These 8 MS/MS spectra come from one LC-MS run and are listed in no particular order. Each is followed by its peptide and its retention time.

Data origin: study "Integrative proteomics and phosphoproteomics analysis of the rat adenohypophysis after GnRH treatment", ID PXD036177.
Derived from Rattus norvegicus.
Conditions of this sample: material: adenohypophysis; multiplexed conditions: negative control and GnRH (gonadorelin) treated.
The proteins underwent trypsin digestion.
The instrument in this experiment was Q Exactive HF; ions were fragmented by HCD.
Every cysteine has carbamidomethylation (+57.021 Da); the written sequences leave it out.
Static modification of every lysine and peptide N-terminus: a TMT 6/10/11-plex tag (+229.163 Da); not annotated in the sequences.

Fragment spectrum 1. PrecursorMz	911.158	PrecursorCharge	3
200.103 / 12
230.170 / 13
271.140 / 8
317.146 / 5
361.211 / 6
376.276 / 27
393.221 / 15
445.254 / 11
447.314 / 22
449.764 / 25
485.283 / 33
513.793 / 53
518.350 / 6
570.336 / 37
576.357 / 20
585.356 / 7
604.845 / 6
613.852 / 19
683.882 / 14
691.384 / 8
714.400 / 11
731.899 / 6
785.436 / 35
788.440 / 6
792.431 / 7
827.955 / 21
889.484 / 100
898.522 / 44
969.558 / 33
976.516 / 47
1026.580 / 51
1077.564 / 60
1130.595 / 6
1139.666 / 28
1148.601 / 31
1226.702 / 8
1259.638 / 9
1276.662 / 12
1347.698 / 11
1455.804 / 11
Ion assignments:
- 376.276: y1 +K
- 447.314: y2 +A
- 576.357: y3 +E
- 691.384: y4 +D
- 792.431: y5 +T
- 889.484: y6 +P
- 976.516: y7 +S
- 1077.564: y8 +T
- 1148.601: y9 +A
- 1276.662: y10 +Q
- 1347.698: y11 +A
- 585.356: b3 +QVQ
- 714.400: b4 +E
- 785.436: b5 +A
- 898.522: b6 +I
- 969.558: b7 +A
- 1026.580: b8 +G
- 1139.666: b9 +I
- 1226.702: b10 +S
- 1455.804: b13 +SAA
- 1130.595: y9-H2O
- 1259.638: y10-NH3
- 200.103: AQ internal
- 271.140: AAQ internal
- 317.146: SSAA internal
- 230.170: cleaved tag
Hits:
1. QVQEAIAGISSAAQATSPTDEAK, confident
Retention time: 45.1 min

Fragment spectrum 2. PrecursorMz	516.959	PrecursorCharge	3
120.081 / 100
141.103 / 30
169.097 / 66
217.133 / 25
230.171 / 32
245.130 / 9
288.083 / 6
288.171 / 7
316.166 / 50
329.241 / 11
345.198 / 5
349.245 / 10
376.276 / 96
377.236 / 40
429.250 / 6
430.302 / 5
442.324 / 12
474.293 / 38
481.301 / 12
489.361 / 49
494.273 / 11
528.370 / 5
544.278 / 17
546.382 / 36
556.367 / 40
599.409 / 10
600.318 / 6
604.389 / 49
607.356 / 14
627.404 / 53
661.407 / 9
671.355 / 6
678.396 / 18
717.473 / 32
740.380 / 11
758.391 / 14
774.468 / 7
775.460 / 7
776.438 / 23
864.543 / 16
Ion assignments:
- 494.273: y4
- 607.356: y5 +L
- 678.396: y6 +A
- 345.198: b1 +D
- 600.318: b4 +PTG
- 671.355: b5 +A
- 758.391: b6 +S
- 740.380: b6-H2O
- 120.081: immonium F
- 230.171: cleaved tag
Hits:
1. DPTGASIALFTAR, confident
Probably mixed in: VINAFDDGLK [z=3] - y1 376.276, b2 442.324, y2 489.361, y3 546.382, b3 556.367, b4 627.404, y4 661.407, b5 774.468, y5 776.438
Retention time: 45.5 min

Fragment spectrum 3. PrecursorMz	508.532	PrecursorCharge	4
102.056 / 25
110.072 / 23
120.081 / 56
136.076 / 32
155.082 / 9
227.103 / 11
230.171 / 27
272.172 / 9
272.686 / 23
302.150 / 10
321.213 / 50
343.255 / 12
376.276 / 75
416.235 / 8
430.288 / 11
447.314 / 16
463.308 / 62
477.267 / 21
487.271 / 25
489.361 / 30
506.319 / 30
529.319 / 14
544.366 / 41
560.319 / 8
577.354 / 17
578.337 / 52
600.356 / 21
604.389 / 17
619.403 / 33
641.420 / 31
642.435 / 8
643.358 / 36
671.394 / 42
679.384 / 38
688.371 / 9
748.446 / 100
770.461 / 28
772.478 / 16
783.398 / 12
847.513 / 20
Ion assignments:
- 376.276: y1 +K
- 447.314: y2 +A
- 544.366: y3 +P
- 272.686: y3++
- 641.420: y4 +P
- 321.213: y4++
- 487.271: b2 +QE
- 600.356: b3 +L
- 671.394: b4 +A
- 770.461: b5 +V
- 430.288: y2-NH3
- 102.056: immonium E
- 120.081: immonium F
- 230.171: cleaved tag
Hits:
1. QELAVFCSPEPPAK, confident
Probably mixed in: LYLEVTDSK [z=3] - y2 463.308, b2 506.319, y3 578.337, b3 619.403, y4 679.384, b4 748.446, b5 847.513
Retention time: 43.9 min

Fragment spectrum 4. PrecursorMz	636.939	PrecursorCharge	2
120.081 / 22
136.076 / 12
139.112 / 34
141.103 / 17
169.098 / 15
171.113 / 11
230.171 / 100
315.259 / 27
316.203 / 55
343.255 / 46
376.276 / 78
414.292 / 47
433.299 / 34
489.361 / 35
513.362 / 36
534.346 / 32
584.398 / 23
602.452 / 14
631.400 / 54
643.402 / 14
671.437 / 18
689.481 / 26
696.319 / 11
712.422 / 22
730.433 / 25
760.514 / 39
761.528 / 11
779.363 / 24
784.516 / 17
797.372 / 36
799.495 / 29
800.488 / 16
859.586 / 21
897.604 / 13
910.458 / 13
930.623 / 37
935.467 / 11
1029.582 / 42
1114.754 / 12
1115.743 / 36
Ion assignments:
- 376.276: y1 +K
- 489.361: y2 +L
- 602.452: y3 +L
- 689.481: y4 +S
- 760.514: y5 +A
- 859.586: y6 +V
- 930.623: y7 +A
- 343.255: b1 +L
- 414.292: b2 +A
- 513.362: b3 +V
- 584.398: b4 +A
- 671.437: b5 +S
- 784.516: b6 +L
- 897.604: b7 +L
- 315.259: a1
- 171.113: AV internal
- 230.171: cleaved tag
Hits:
1. LAVASLLK, confident
Retention time: 48.3 min

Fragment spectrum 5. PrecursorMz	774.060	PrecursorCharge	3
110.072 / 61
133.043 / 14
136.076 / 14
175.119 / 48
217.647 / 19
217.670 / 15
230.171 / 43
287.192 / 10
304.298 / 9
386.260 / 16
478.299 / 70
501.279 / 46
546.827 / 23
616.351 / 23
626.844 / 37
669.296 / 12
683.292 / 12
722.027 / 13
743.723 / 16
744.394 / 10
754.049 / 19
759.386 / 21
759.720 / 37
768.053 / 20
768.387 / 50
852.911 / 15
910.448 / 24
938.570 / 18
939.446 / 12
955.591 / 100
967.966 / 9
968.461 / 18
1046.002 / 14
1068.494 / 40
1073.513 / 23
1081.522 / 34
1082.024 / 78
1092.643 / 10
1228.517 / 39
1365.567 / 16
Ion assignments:
- 175.119: y1 +R
- 501.279: y4 +PTQ
- 955.591: y6 +PK
- 478.299: y6++
- 1092.643: y7 +H
- 546.827: y7++
- 626.844: y8++ +C
- 852.911: y11++ +CYE
- 967.966: y13++ +TE
- 287.192: b1 +G
- 386.260: b2 +V
- 616.351: b4 +TE
- 939.446: b6 +CY
- 1068.494: b7 +E
- 1228.517: b8 +C
- 1365.567: b9 +H
- 683.292: b9++
- 910.448: b11++ +PK
- 938.570: y6-NH3
- 768.053: precursor-H2O+++
- 768.387: precursor-NH3+++
- 110.072: immonium H
- 133.043: immonium C(cam)
- 136.076: immonium Y
- 230.171: cleaved tag
- 968.461: y13++ M+1
Hits:
1. GVTECYECHPKPTQR, confident
Retention time: 16.9 min

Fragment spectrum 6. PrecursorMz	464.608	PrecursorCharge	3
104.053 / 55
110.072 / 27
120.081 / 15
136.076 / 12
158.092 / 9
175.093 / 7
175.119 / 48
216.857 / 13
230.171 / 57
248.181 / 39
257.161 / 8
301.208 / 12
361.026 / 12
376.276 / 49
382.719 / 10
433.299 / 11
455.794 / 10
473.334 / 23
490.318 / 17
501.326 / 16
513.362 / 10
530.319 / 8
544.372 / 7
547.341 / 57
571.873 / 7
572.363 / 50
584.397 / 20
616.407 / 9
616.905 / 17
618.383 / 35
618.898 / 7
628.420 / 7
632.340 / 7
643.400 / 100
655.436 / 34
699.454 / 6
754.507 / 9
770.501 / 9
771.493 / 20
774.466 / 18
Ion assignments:
- 376.276: y1 +K
- 490.318: y2 +N
- 547.341: y3 +G
- 618.383: y4 +A
- 501.326: b3 +VTA
- 572.363: b4 +A
- 643.400: b5 +A
- 530.319: y3-NH3
- 473.334: a3
- 104.053: immonium M
- 230.171: cleaved tag
Hits:
1. VTAAAMAGNK, confident
Retention time: 28.1 min

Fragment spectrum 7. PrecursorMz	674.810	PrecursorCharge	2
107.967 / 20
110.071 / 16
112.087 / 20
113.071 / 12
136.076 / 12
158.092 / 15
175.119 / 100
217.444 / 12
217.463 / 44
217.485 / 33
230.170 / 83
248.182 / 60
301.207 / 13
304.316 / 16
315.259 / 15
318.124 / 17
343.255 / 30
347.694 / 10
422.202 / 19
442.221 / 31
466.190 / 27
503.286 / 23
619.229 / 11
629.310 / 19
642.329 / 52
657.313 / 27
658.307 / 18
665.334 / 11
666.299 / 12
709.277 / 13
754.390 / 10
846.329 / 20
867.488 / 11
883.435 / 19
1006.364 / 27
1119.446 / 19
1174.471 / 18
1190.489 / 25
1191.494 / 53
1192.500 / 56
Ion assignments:
- 175.119: y1 +R
- 466.190: y3 +MC
- 709.277: y5 +NE
- 846.329: y6 +H
- 1006.364: y7 +C
- 343.255: b1 +L
- 503.286: b2 +C
- 754.390: b4 +HN
- 883.435: b5 +E
- 442.221: b5++
- 158.092: y1-NH3
- 318.124: y2-NH3
- 315.259: a1
- 666.299: precursor-NH3++
- 110.071: immonium H
- 112.087: immonium R-NH3
- 230.170: cleaved tag
Hits:
1. LCHNEMCR, confident
Retention time: 13.0 min

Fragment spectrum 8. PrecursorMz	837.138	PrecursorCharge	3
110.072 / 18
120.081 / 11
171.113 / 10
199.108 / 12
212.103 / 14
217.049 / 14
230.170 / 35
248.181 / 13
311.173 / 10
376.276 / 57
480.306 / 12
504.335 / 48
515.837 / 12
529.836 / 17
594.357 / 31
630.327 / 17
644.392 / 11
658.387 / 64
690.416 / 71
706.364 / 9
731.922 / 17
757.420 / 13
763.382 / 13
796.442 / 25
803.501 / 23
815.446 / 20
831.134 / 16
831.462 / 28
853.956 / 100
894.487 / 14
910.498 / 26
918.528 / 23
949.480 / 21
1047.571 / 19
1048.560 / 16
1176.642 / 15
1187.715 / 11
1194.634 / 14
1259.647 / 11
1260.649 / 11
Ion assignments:
- 376.276: y1 +K
- 504.335: y2 +Q
- 690.416: y3 +W
- 803.501: y4 +I
- 918.528: y5 +D
- 1047.571: y6 +E
- 1194.634: y7 +F
- 480.306: b5++
- 529.836: b6++ +V
- 1187.715: b7 +E
- 594.357: b7++
- 658.387: b8++ +Q
- 731.922: b9++ +F
- 796.442: b10++ +E
- 853.956: b11++ +D
- 910.498: b12++ +I
- 831.134: precursor-H2O+++
- 831.462: precursor-NH3+++
- 120.081: immonium F
- 230.170: cleaved tag
Hits:
1. KVSEGVEQFEDIWQK, confident
Retention time: 46.9 min